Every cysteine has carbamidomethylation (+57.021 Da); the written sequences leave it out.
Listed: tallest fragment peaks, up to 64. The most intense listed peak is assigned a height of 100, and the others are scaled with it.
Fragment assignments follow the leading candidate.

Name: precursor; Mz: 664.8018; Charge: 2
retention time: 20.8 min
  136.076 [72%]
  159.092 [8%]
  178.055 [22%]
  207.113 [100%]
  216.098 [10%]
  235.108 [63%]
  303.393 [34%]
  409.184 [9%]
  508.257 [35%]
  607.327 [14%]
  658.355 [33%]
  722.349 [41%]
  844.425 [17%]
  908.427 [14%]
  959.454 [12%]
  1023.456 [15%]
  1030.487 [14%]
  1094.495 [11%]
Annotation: {"imm(Y)": 136.076, "imm(W)": 159.092, "a2": 207.113, "b2": 235.108, "y3": 409.184, "y4": 508.257, "y5": 607.327, "y6-CH4SO": 658.355, "y6": 722.349, "y7-CH4SO": 844.425, "y7": 908.427, "y8-CH4SO": 959.454, "y8": 1023.456, "y9": 1094.495}
Top candidate: AYADWDVVM[Oxidation]SR - 0.99
Modified residues: oxidation on M9 | Molecular formula: C58H85N15O19S | Calculated monoisotopic mass: 1327.5867 Da | Intensity explained: 85% | Species: Homo sapiens | Observed mass: 1327.589 Da | Specificity: one end was not made by the enzyme | Stretches of unproven order: A1-Y2, M9-R11

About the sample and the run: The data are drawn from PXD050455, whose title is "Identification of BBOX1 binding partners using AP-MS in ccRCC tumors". The sample derives from Homo sapiens. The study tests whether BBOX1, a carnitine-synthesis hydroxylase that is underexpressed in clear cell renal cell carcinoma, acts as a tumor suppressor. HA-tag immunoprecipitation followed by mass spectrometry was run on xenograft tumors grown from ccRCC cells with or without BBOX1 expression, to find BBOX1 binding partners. Sample details: material: cell-derived xenograft tumor; extract: HA-agarose immunoprecipitate, tryptic digest. Digest: trypsin. Fragmentation: HCD; instrument: Q Exactive HF.